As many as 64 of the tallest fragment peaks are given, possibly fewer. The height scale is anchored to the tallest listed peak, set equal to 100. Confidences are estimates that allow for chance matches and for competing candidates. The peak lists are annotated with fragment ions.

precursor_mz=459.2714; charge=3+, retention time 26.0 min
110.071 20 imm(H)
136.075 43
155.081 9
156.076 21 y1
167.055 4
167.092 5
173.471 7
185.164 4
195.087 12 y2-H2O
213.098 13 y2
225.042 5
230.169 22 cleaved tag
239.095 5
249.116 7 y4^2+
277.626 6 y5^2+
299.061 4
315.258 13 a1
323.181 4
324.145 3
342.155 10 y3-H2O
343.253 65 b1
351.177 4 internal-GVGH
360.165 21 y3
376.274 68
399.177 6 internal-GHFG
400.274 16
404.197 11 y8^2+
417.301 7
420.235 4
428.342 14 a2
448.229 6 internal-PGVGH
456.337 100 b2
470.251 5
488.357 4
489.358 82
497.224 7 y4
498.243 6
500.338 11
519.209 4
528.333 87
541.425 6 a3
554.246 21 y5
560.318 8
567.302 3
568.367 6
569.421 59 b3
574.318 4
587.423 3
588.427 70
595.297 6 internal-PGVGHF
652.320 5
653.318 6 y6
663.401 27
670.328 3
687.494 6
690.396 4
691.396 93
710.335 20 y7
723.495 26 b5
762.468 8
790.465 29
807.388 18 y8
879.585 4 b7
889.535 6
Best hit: (tmt)-LILPGVGHFGH [99%]
Formula: C63[13C]4H103N16[15N]O14
Theoretical neutral mass: 1374.7975 Da
Precursor error: -3.7 ppm
Share of listed intensity explained: 44%
Cleavages seen: 10 of 10
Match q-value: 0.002
Source protein: Imidazole glycerol phosphate synthase hisHF (CTHT_0040360, G0S9Y8)
Position in protein: 43-53
Protein's organism: Chaetomium thermophilum
Termini: one end was not made by the enzyme

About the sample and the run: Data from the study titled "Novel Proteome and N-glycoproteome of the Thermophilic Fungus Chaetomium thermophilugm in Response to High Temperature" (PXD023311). Sample: Thermochaetoides thermophila. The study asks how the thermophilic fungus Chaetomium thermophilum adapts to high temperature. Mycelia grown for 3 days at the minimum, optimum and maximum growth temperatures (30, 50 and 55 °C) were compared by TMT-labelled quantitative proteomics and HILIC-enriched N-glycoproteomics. The sample: strain: CGMCC 3.17990; material: mycelium; medium: CCM medium; time: 3 days growth; temperature: 30, 50 and 55 °C mixed in one TMT set; fraction: 10. Enzymatic digestion was performed using trypsin. Spectra from Q Exactive Plus, fragmentation method HCD.